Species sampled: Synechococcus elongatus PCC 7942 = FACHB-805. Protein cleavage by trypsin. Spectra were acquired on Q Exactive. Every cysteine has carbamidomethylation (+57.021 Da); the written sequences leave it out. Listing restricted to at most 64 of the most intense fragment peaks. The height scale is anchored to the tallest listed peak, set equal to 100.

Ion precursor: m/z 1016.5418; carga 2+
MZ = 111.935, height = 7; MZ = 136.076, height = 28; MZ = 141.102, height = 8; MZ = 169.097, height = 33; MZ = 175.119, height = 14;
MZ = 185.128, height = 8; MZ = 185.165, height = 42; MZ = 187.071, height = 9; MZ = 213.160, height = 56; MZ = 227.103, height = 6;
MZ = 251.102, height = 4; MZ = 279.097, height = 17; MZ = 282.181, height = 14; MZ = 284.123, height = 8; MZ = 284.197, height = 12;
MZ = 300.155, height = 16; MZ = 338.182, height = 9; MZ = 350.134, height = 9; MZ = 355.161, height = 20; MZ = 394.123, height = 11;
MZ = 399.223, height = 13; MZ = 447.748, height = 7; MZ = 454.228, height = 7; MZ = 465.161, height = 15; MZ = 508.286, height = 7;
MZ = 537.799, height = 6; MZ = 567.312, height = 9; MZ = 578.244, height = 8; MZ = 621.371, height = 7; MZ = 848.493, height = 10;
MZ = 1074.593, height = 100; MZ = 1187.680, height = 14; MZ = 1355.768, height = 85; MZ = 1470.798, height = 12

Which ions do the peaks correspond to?
175.12 (y(1) +R) | 338.18 (y(2) +Y) | 508.29 (y(4) +AV) | 621.37 (y(5) +L) | 848.49 (y(7) +QV) | 1074.59 (y(9) +PE) | 537.80 (y(9)^2) | 1187.68 (y(10) +L) | 1355.77 (y(12) +PA) | 1470.80 (y(13) +D) | 213.16 (b(2) +VL) | 284.20 (b(3) +A) | 399.22 (b(4) +D) | 185.17 (a(2)) | 141.10 (PA-CO internal) | 169.10 (PA internal) | 185.13 (LA internal) | 187.07 (AD internal) | 227.10 (PE internal) | 251.10 (DY-CO internal) | 279.10 (DY internal) | 282.18 (PAL internal) | 284.12 (DPA internal) | 300.16 (LAD internal) | 350.13 (ADY internal) | 355.16 (PEQ internal) | 394.12 (DYD internal) | 454.23 (PEQV internal) | 465.16 (ADYD internal) | 567.31 (PEQVL internal) | 136.08 (immonium Y)

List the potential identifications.
VLADYDPALPEQVLAVYR (99%)

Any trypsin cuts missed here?
No.

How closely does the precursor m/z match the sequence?
Expected m/z 1016.5411; deviation +0.7 ppm.

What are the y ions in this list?
y1, y2, y4, y5, y7, y9, y10, y12 and y13.

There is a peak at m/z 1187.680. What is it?
Peak at m/z 1187.680, assigned y(10): the last 10 residues (LPEQVLAVYR), charge 1+.